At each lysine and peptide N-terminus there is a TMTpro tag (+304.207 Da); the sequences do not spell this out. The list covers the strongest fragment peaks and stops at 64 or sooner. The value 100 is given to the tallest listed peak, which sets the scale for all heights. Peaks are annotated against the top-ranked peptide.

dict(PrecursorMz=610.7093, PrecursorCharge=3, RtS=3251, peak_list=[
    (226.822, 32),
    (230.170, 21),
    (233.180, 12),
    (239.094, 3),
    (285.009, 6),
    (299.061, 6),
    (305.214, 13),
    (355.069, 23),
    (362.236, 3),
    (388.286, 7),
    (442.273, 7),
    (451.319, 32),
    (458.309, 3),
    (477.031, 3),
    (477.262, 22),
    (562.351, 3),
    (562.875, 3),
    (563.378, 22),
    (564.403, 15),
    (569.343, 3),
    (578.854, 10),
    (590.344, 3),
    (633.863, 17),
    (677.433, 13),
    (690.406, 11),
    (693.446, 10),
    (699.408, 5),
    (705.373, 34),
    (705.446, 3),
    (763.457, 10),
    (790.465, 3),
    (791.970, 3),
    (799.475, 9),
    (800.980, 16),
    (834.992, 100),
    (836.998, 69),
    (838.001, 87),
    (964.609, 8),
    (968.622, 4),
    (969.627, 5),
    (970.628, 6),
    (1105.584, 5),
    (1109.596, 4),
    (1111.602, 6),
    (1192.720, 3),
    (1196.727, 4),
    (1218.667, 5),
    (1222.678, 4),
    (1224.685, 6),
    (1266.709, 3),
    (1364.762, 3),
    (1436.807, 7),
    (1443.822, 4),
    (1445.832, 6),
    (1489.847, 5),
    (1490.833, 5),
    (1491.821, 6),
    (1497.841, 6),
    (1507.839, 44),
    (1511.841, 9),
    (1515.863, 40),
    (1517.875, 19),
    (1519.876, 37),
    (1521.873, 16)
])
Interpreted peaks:
m/z 451.32: y1
m/z 564.40: y2
m/z 693.45: y3
m/z 563.38: y4^2+
m/z 677.43: y6^2+
m/z 362.24: b1
m/z 477.26: b2
m/z 590.34: b3
m/z 705.37: b4
m/z 569.34: b5^2+
m/z 1266.71: b6
m/z 633.86: b6^2+
m/z 690.41: b7^2+
m/z 562.35: a3
m/z 790.47: internal-LDKE
m/z 305.21: whole tag
Suggested sequence: GDLDKEIK
Probability: 99%
PTMs: only the fixed ones; Formula: C63[13C]21H143N13[15N]6O24; Monoisotopic mass: 1829.1080 Da; Precursor error: -1.1 ppm; Matched intensity: 23%; Bonds covered: 7 of 7; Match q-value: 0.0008; Neutral mass: 1829.106 Da

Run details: The sample was taken from Bdellovibrio bacteriovorus HD100. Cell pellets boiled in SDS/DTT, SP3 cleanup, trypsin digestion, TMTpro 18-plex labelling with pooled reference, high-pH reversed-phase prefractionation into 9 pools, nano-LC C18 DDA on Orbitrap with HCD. Sample conditions: strain: HD100 and K-12 MG1655; material: cell pellet; genotype: wild type; medium: Ca/HEPES buffer. Proteolysis: trypsin. What were the spectra measured on? Orbitrap Fusion Lumos.